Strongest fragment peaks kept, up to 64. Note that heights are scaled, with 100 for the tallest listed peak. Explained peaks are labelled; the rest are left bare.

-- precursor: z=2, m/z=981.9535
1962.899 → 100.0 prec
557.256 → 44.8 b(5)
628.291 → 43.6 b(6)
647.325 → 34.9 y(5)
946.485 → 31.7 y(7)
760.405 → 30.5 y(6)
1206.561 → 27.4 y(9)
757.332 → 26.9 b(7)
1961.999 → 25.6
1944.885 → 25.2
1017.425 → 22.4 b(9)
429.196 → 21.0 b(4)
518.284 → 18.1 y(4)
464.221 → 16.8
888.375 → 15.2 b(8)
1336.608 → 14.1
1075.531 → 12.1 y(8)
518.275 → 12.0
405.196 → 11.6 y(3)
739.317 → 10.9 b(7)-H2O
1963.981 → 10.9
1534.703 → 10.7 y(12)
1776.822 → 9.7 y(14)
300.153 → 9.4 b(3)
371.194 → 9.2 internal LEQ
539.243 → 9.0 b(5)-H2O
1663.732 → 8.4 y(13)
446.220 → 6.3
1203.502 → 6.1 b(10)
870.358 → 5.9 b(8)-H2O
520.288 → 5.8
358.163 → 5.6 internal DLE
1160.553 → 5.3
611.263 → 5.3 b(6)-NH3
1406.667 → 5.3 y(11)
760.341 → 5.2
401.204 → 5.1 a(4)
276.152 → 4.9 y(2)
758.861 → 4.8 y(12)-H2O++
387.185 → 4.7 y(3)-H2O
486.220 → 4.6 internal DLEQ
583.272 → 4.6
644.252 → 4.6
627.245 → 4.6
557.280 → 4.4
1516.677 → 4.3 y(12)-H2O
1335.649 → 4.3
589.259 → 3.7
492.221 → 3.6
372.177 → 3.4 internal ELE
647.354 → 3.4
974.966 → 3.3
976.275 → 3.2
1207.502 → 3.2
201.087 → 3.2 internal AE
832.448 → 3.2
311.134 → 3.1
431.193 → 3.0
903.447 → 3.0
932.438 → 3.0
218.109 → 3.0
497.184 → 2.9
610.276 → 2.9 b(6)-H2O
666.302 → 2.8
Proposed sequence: ADLEQAEMEWLELEEK - 0.99
Mods: none | Monoisotopic mass: 1961.8928 Da | Matched intensity: 75% | Source protein: ATP-binding protein Uup (uup, Q45978) | Protein positions: 587-602 | Stretches of unproven order: A1-D2, E15-K16

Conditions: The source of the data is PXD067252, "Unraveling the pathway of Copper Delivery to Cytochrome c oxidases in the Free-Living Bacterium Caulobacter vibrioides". Source species: Caulobacter vibrioides NA1000. Sample details: strain: NA1000; material: whole cells. enzyme=trypsin. Data acquired on timsTOF Pro.